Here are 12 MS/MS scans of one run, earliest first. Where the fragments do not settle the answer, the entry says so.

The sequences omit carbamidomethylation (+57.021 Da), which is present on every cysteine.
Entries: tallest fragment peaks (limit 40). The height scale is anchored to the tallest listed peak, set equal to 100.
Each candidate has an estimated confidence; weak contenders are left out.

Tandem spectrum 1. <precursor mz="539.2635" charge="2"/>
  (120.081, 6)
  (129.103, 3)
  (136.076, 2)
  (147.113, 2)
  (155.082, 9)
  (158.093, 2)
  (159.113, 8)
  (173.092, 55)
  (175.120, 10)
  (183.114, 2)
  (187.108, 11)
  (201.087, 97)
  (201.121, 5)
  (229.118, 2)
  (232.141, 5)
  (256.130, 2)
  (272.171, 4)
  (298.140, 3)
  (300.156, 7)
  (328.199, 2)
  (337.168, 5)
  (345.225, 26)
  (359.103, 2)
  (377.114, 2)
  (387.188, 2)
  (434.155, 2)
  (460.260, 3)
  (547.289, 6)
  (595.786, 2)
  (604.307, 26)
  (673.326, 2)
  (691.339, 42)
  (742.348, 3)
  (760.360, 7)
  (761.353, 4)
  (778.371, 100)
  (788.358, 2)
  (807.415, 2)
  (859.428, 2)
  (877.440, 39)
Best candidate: AEVSSGSDLGR
How sure: 99%
Fragment annotation:
m/z 158.093: y1-NH3
m/z 159.113: VS-CO internal
m/z 173.092: a2
m/z 175.120: y1
m/z 187.108: VS internal
m/z 201.087: b2
m/z 229.118: EV internal
m/z 232.141: y2
m/z 300.156: b3
m/z 328.199: y3-NH3
m/z 337.168: y7-H2O++
m/z 345.225: y3
m/z 387.188: b4
m/z 547.289: y5
m/z 604.307: y6
m/z 673.326: y7-H2O
m/z 691.339: y7
m/z 760.360: y8-H2O
m/z 778.371: y8
m/z 859.428: y9-H2O
m/z 877.440: y9

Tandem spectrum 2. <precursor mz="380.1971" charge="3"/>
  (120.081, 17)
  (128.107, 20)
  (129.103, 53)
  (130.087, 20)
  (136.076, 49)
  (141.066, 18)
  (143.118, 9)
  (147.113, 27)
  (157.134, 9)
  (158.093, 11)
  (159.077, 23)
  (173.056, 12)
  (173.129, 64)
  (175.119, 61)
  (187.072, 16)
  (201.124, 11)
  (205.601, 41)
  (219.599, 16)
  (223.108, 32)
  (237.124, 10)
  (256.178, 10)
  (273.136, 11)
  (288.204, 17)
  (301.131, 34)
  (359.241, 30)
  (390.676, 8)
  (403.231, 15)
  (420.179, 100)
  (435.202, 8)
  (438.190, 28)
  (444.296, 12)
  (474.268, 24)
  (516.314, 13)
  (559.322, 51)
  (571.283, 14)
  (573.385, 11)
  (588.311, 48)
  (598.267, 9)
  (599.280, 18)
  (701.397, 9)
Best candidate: HYHINDALR
How sure: 99%
Fragment annotation:
m/z 136.076: Y immonium
m/z 158.093: y1-NH3
m/z 159.077: DA-CO internal
m/z 175.119: y1
m/z 187.072: DA internal
m/z 219.599: b3++
m/z 273.136: a2
m/z 288.204: y2
m/z 301.131: b2
m/z 359.241: y3
m/z 390.676: b6++
m/z 420.179: b3-H2O
m/z 438.190: b3
m/z 474.268: y4
m/z 571.283: y5-NH3
m/z 588.311: y5
m/z 701.397: y6

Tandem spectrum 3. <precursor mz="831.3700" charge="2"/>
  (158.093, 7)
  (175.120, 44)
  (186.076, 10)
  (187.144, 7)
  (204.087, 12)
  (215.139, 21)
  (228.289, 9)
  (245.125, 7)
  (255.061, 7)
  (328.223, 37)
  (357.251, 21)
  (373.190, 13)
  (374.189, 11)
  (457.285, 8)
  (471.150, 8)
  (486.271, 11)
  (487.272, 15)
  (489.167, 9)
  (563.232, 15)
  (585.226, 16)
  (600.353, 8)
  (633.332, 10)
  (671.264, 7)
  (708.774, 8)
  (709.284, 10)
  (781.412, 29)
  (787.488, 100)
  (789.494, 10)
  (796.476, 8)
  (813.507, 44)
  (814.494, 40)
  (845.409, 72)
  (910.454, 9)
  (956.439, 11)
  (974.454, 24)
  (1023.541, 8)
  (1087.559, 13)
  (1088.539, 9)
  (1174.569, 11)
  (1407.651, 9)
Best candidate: DSGNNSLEPDM(ox)EPLK
How sure: 90%
Fragment annotation:
m/z 357.251: y3
m/z 471.150: b5-NH3
m/z 489.167: EPDM(ox) internal
m/z 633.332: y5
m/z 671.264: b7-NH3
m/z 781.412: y7-CH4SO
m/z 845.409: y7
m/z 910.454: y8-CH4SO
m/z 956.439: y8-H2O
m/z 974.454: y8
m/z 1023.541: y9-CH4SO
m/z 1174.569: y10

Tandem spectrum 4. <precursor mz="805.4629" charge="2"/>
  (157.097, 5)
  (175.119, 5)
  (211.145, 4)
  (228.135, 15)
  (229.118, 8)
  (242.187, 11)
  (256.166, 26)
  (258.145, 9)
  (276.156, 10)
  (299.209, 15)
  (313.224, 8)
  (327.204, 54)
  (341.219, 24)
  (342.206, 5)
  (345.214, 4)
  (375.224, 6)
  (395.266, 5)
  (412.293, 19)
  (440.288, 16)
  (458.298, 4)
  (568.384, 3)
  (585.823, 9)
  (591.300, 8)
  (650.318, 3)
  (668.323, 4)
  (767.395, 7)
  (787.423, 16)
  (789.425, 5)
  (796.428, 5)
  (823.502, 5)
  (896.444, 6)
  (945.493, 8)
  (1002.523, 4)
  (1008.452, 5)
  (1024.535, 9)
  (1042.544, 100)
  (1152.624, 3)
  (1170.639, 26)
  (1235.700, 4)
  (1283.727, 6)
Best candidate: VGVAIKPGTPVSEVEK
How sure: 99%
Fragment annotation:
m/z 157.097: b2
m/z 228.135: GVA internal
m/z 229.118: EV internal
m/z 242.187: IK internal
m/z 256.166: b3
m/z 258.145: y2-H2O
m/z 276.156: y2
m/z 299.209: a4
m/z 313.224: AIK internal
m/z 327.204: b4
m/z 341.219: GVAI internal
m/z 375.224: y3
m/z 412.293: a5
m/z 440.288: b5
m/z 568.384: b6
m/z 585.823: y11++
m/z 591.300: y5
m/z 787.423: y7
m/z 823.502: b9
m/z 945.493: y9
m/z 1024.535: y10-H2O
m/z 1042.544: y10
m/z 1152.624: y11-H2O
m/z 1170.639: y11
m/z 1235.700: b13
m/z 1283.727: y12

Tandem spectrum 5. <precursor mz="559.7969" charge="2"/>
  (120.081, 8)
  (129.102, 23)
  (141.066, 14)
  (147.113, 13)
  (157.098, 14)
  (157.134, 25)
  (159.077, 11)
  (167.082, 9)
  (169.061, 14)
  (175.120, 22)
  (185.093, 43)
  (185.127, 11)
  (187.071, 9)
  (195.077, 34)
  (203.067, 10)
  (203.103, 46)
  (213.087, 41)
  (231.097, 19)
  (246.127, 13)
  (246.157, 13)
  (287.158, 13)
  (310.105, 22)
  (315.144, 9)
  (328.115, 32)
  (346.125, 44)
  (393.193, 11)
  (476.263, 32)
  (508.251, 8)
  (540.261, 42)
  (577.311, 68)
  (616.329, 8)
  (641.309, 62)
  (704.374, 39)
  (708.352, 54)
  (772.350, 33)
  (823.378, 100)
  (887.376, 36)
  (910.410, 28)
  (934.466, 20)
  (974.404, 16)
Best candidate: AITEPVGEFR
How sure: 90%
Fragment annotation:
m/z 120.081: F immonium
m/z 157.134: a2
m/z 175.120: y1
m/z 185.127: b2
m/z 508.251: y4
m/z 704.374: y6
m/z 934.466: y8

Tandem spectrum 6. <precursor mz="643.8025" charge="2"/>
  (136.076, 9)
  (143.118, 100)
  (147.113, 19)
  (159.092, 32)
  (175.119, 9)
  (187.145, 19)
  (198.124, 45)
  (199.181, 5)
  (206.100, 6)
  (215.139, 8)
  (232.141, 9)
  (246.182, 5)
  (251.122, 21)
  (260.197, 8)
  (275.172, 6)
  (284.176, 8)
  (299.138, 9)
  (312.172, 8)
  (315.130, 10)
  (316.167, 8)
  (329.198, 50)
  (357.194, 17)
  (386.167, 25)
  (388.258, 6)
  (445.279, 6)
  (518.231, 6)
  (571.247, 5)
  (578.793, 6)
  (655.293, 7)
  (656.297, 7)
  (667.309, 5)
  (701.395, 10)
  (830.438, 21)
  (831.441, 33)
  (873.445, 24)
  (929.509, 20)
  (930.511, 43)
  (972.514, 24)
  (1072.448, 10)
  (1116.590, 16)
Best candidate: MFMNM(ox)EVLQK
How sure: 40%
Other contenders: MFM(ox)NMEVLQK (confidence 35%); M(ox)FMNMEVLQK (confidence 10%)
These differ only in where the modification sits.
Fragment annotation (top candidate):
m/z 147.113: y1
m/z 251.122: a2
m/z 275.172: y2
m/z 388.258: y3

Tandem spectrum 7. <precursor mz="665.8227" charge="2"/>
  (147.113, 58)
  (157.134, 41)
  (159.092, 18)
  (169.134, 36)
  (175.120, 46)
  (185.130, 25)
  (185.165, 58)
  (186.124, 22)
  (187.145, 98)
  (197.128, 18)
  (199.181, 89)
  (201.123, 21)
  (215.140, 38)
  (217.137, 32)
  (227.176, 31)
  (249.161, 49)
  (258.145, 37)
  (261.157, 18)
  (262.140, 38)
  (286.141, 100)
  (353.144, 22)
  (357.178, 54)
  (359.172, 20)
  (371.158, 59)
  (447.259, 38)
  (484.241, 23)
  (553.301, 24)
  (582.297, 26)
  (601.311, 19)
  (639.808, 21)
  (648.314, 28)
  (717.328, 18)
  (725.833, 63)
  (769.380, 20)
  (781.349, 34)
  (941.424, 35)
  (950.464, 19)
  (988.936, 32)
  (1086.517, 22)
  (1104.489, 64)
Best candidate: IMTSVDMTGTFK
How sure: 90%
Fragment annotation:
m/z 147.113: y1
m/z 217.137: a2
m/z 484.241: y9-H2O++
m/z 553.301: y5
m/z 781.349: y7-H2O
m/z 1086.517: y10

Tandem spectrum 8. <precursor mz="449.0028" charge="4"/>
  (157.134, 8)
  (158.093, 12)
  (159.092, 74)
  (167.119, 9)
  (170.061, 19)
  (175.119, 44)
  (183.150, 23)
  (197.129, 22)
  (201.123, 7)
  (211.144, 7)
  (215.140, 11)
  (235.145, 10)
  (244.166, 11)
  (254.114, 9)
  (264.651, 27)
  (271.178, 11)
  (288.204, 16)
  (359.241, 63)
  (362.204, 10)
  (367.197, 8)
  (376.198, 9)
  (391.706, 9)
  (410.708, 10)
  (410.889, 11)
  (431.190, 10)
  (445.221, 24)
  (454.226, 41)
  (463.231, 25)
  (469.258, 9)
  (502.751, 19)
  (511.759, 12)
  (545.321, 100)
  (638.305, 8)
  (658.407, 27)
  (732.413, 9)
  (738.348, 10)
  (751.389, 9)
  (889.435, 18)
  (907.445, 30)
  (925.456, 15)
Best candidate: VYHHTLSSPLLWALR
How sure: 99%
Fragment annotation:
m/z 158.093: y1-NH3
m/z 159.092: W immonium
m/z 175.119: y1
m/z 183.150: PL-CO internal
m/z 197.129: TL-H2O internal
m/z 201.123: LS internal
m/z 211.144: PL internal
m/z 215.140: TL internal
m/z 235.145: a2
m/z 264.651: y4-NH3++
m/z 271.178: y2-NH3
m/z 288.204: y2
m/z 359.241: y3
m/z 367.197: b6-H2O++
m/z 376.198: b6++
m/z 410.708: b7-H2O++
m/z 454.226: b8-H2O++
m/z 463.231: b8++
m/z 502.751: b9-H2O++
m/z 511.759: b9++
m/z 545.321: y4
m/z 638.305: b5
m/z 658.407: y5
m/z 751.389: b6
m/z 907.445: b8-H2O
m/z 925.456: b8

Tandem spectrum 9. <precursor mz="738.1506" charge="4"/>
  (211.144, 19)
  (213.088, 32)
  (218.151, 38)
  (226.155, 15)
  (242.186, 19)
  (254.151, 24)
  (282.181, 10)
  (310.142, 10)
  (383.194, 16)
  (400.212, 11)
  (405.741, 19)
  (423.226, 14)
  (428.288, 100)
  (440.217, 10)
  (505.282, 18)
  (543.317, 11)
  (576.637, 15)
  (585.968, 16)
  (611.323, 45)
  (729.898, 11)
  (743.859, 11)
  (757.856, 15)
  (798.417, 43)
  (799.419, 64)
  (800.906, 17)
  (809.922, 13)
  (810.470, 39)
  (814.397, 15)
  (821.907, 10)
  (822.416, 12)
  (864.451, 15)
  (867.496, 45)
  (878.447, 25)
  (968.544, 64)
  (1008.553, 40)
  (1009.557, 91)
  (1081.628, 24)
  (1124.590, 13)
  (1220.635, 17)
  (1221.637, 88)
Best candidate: IKGTSDFLGINHYATHLITGPGIDPIAK
How sure: 90%
Fragment annotation:
m/z 211.144: PI internal
m/z 213.088: DP internal
m/z 218.151: y2
m/z 242.186: b2
m/z 282.181: b3-NH3
m/z 383.194: PGID internal
m/z 405.741: y8++
m/z 423.226: b8-NH3++
m/z 428.288: y4
m/z 543.317: y5
m/z 585.968: b16+++
m/z 800.906: b15-H2O++
m/z 809.922: b15++
m/z 810.470: y8
m/z 867.496: y9
m/z 878.447: b16++
m/z 968.544: y10
m/z 1081.628: y11

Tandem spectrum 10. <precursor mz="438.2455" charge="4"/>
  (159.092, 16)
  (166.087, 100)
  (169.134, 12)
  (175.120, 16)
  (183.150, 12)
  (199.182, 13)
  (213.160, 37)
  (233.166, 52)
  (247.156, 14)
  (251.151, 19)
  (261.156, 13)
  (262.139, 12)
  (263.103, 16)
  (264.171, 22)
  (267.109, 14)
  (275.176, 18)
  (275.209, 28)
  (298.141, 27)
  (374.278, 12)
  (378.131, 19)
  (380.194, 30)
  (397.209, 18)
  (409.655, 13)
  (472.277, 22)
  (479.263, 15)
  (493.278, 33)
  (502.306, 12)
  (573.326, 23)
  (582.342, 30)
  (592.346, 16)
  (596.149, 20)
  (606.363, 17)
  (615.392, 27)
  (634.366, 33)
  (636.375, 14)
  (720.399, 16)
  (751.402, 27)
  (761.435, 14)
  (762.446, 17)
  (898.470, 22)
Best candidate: FLIHEIVFDDFVKK
How sure: 90%
Fragment annotation:
m/z 233.166: a2
m/z 275.209: y2
m/z 374.278: y3
m/z 636.375: y5
m/z 751.402: y6
m/z 898.470: y7

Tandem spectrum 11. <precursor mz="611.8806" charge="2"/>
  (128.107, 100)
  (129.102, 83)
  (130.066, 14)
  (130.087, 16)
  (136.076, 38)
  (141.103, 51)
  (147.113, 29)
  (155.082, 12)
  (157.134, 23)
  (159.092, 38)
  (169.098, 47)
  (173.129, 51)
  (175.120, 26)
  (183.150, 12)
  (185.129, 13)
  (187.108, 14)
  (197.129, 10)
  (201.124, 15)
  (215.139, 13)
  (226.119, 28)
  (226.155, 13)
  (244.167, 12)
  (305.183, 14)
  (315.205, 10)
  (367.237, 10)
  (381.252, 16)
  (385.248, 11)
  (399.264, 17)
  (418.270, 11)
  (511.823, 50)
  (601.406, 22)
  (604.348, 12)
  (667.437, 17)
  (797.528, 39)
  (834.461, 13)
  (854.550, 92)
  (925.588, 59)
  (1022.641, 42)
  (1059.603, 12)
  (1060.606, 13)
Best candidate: SLPAGPVTLVLR
How sure: 99%
Fragment annotation:
m/z 173.129: a2
m/z 175.120: y1
m/z 201.124: b2
m/z 226.119: PAG internal
m/z 399.264: y7++
m/z 511.823: y10++
m/z 601.406: y5
m/z 604.348: b7-H2O
m/z 797.528: y7
m/z 854.550: y8
m/z 925.588: y9
m/z 1022.641: y10

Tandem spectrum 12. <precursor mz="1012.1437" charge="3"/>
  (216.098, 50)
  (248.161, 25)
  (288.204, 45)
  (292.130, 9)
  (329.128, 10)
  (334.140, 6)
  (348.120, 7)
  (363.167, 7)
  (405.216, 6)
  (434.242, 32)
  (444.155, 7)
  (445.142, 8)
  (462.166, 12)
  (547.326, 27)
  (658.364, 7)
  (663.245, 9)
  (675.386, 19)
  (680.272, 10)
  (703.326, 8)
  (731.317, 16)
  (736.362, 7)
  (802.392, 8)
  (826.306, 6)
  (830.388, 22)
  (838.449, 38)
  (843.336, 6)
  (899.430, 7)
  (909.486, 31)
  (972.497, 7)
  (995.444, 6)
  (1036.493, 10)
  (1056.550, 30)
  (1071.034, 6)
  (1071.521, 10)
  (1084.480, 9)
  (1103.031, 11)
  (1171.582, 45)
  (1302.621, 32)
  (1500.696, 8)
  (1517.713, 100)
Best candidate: LMEGYHVPELCQELDAIHVM(ox)SYDLR
How sure: 90%
Fragment annotation:
m/z 288.204: y2
m/z 703.326: a6
m/z 731.317: b6
m/z 736.362: y6-CH4SO
m/z 802.392: a7
m/z 830.388: b7
m/z 899.430: y7
m/z 972.497: y8-CH4SO
m/z 1036.493: y8
m/z 1103.031: y18++
m/z 1302.621: y21++
m/z 1517.713: parent++

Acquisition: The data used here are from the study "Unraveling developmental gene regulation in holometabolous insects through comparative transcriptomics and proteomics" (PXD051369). Sample source (organism): Bombyx mori. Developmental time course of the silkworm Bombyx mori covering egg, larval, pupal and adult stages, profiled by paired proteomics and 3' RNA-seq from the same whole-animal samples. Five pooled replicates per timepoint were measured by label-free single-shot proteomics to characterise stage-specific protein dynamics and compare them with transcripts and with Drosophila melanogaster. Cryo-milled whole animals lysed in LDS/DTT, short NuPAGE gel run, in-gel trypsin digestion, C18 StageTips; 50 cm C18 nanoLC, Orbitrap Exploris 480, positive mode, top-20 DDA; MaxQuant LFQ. Conditions of this sample: material: whole animal; time: pupa, day 3 post-pupation; stage: pupa. Digestion: trypsin. Instrument = Orbitrap Exploris 480; fragmentation = HCD.